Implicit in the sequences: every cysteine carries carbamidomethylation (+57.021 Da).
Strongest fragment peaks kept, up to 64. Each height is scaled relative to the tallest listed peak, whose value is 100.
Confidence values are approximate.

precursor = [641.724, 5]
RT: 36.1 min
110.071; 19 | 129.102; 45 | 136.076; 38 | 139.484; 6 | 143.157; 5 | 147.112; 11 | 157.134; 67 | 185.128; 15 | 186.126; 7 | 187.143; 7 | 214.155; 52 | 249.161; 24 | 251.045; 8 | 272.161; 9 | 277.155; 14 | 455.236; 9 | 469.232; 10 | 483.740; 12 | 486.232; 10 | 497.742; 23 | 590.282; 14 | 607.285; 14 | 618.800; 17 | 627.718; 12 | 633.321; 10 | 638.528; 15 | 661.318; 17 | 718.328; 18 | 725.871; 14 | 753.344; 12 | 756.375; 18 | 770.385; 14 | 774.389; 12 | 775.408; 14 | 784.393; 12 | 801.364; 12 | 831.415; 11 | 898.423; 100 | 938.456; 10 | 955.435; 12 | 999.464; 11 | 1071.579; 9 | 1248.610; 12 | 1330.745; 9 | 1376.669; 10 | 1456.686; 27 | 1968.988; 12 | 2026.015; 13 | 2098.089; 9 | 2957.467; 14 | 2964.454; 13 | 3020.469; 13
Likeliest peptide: no confident match
Observed mass: 3203.584 Da

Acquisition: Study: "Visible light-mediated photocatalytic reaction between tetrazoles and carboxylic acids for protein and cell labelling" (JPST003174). Sample conditions: material: aldolase protein. The digest was prepared with trypsin. Ion dissociation was performed by HCD.